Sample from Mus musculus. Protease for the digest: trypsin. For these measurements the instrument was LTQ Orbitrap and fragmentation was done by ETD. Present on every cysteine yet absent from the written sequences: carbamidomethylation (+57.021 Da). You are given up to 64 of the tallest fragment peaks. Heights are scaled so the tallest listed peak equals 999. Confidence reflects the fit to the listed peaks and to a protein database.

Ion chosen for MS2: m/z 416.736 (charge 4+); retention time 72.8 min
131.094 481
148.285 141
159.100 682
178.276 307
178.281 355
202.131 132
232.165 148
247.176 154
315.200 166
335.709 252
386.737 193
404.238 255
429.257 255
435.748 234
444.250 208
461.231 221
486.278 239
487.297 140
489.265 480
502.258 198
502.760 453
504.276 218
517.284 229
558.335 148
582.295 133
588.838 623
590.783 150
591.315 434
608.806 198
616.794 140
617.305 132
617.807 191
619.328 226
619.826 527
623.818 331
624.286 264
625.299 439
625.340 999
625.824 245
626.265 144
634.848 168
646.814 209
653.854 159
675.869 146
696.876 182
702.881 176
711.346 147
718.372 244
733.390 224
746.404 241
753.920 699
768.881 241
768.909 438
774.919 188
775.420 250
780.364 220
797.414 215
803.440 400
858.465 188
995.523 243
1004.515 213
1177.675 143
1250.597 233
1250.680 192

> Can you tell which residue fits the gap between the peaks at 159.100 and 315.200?
Spacing 156.100 -> arginine (R), residue mass 156.101.

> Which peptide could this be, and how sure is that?
VGVSEAGLQHEILRR
Probability: 0.99

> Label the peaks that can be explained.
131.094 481 none
148.285 141 none
159.100 682 z1
178.276 307 none
178.281 355 none
202.131 132 none
232.165 148 none
247.176 154 none
315.200 166 z2
335.709 252 z5++
386.737 193 none
404.238 255 z6++
429.257 255 none
435.748 234 none
444.250 208 none
461.231 221 none
486.278 239 none
487.297 140 none
489.265 480 c5
502.258 198 none
502.760 453 none
504.276 218 none
517.284 229 none
558.335 148 none
582.295 133 none
588.838 623 z10++
590.783 150 none
591.315 434 none
608.806 198 none
616.794 140 none
617.305 132 none
617.807 191 none
619.328 226 c12++
619.826 527 none
623.818 331 none
624.286 264 none
625.299 439 none
625.340 999 none
625.824 245 none
626.265 144 none
634.848 168 none
646.814 209 none
653.854 159 none
675.869 146 c13++
696.876 182 z12++
702.881 176 none
711.346 147 none
718.372 244 none
733.390 224 none
746.404 241 z13++
753.920 699 c14++
768.881 241 none
768.909 438 none
774.919 188 z14++
775.420 250 z14++ iso1
780.364 220 none
797.414 215 none
803.440 400 none
858.465 188 c9
995.523 243 c10
1004.515 213 none
1177.675 143 z10+H
1250.597 233 none
1250.680 192 none

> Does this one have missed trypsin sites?
1 (after R14).

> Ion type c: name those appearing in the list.
c5, c9, c10, c12, c13 and c14.

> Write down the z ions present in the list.
z1, z2, z5, z6, z10, z12, z13 and z14.